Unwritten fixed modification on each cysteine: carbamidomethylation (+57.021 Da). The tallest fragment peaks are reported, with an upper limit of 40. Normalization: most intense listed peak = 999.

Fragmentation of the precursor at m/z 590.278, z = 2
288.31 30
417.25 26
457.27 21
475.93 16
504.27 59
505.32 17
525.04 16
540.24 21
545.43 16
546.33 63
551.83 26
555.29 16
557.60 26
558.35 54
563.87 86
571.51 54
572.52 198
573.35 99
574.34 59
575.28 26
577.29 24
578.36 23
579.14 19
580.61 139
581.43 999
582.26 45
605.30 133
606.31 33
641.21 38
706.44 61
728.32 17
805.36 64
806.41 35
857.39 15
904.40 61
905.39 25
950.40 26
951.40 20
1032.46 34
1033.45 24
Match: QTDETTSELR
Confidence in the match: 0.99
Could also be: none close
Calculated mass: 1178.5415 Da | Intensity explained: 54% | Backbone bonds with an ion: 6 of 9 | Organism: Magallana gigas | Stretches of unproven order: Q1-T2, D3-E4, L9-R10
Labelled peaks: y2+ 288.31 | y3+ 417.25 | b4-NH3+ 457.27 | y4+ 504.27 | y4+ 13C 505.32 | b5-NH3+ 558.35 | b5+ 575.28 | prec-H2O++ 581.43 | y5+ 605.30 | y5+ 13C 606.31 | y6+ 706.44 | y8+ 950.40 | y8+ 13C 951.40

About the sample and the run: Sample from Magallana gigas. The sample: material: gill mitochondria; extract: phosphoprotein-enriched mitochondrial proteins. Digestion of the proteins employed trypsin. Fragmented using CID. Fragment masses are of low resolution, good to about 0.5 m/z.